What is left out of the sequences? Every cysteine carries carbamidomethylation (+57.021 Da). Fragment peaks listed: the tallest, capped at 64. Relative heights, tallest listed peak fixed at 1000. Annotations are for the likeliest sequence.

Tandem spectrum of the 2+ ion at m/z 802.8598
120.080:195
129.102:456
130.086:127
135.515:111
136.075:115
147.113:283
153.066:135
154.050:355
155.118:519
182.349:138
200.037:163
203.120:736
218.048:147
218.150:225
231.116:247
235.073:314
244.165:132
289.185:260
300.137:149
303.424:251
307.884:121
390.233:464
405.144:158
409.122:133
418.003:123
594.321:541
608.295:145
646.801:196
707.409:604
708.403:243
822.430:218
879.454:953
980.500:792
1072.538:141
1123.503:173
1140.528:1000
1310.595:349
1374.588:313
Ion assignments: 120.080 -> F immonium; 129.102 -> y1-H2O; 130.086 -> y1-NH3; 147.113 -> y1; 203.120 -> a2; 218.150 -> y2; 231.116 -> b2; 235.073 -> int. SM(ox); 289.185 -> y3; 300.137 -> b3-H2O; 390.233 -> y4; 409.122 -> int. M(ox)CT; 594.321 -> y6; 707.409 -> y7; 822.430 -> y8; 879.454 -> y9; 980.500 -> y10; 1123.503 -> y11-NH3; 1140.528 -> y11; 1310.595 -> y13-CH4SO; 1374.588 -> y13
Top candidate: VMSM(ox)CTGDLGFTAAK, 99%
Calculated monoisotopic mass: 1603.7044 Da
Error: +0.4 ppm
Share of listed intensity explained: 73%
Species: Bacillus atrophaeus
Precursor neutral mass: 1603.705 Da

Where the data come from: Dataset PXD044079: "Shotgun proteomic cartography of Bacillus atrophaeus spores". This sample is of Bacillus atrophaeus ATCC 9372 origin. Sample conditions: strain: ATCC 9372; material: spores; extract: SDS-PAGE single band, trypsin digest. Digestion of the proteins employed trypsin. Instrument = Q Exactive HF.